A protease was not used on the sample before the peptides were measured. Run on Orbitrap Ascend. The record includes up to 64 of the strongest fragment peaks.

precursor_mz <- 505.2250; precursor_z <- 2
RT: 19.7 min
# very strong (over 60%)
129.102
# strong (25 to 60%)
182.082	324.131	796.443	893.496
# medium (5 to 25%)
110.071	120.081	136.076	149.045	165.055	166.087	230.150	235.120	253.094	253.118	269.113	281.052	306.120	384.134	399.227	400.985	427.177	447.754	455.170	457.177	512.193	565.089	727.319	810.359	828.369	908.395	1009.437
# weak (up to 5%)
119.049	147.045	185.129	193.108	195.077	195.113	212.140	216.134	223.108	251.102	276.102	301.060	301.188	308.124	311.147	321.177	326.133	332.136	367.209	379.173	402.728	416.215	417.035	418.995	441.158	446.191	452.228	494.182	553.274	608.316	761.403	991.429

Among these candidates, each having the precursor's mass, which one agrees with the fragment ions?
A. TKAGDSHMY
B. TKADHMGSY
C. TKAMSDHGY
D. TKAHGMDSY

(B)
Looking at matched b and y ions, we get 6 for A, 10 for B, 5 for C and 7 for D.

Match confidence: very high
Fragment annotation: 110.071 = H immonium; 136.076 = Y immonium; 182.082 = y1; 212.140 = b2-H2O; 230.150 = b2; 251.102 = y2-H2O; 269.113 = y2; 276.102 = internal MGS; 301.188 = b3; 308.124 = y3-H2O; 324.131 = internal ADH; 326.133 = y3; 384.134 = internal DHM; 416.215 = b4; 441.158 = internal DHMG; 446.191 = y8-NH3++; 452.228 = internal KADH; 455.170 = internal ADHM; 457.177 = y4; 553.274 = b5; 810.359 = b8-H2O; 828.369 = b8; 908.395 = y8; 1009.437 = p